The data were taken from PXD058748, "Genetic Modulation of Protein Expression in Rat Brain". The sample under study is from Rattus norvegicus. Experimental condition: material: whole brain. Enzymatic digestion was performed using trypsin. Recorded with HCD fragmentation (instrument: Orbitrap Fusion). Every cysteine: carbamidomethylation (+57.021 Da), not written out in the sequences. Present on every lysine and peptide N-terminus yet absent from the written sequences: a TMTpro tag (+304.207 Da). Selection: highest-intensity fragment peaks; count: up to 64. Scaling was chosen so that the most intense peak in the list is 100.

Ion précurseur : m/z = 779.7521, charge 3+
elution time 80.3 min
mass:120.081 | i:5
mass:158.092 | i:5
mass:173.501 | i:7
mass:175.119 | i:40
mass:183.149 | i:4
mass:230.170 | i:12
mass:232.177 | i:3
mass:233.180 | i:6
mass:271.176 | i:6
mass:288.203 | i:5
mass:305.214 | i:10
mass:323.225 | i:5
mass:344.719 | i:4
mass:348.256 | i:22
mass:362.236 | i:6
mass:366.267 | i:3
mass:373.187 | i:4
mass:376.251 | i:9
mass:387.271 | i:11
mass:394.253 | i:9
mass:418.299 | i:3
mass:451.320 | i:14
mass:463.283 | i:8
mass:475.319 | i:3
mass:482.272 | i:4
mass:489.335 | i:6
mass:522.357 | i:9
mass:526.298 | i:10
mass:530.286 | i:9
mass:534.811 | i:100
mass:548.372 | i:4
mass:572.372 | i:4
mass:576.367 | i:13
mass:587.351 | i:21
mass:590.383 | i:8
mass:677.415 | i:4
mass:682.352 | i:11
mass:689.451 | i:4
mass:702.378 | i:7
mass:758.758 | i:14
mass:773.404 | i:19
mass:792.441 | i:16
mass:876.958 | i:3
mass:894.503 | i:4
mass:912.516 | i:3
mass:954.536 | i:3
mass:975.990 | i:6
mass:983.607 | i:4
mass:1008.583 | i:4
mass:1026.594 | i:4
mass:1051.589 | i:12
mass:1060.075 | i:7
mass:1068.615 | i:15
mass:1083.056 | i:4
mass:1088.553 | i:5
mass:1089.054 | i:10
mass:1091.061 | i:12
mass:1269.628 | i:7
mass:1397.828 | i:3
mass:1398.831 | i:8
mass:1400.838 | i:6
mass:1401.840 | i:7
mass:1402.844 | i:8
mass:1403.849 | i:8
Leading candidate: GTITDASGFDPLRDAEVLR (0.99)
Modified residues: only the fixed ones
Formula: C95[13C]7H166N26[15N]2O34
Share of listed intensity explained: 57%
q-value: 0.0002
Species: Rattus norvegicus
Identified fragments: immonium F 120.081; y1-NH3 158.092; y1 175.119; y2-NH3 271.176; y2 288.203; tag ion 305.214; b1 362.236; y3 387.271; b2 463.283; internal DPLR 482.272; y9-NH3++ 526.298; y9++ 534.811; a3 548.372; b3 576.367; y5 587.351; b4 677.415; internal PLRDAE 682.352; y6 702.378; y14++ 773.404; b5 792.441; y8-NH3 954.536; b16++ 975.990; y9-NH3 1051.589; y9 1068.615; b10 1269.628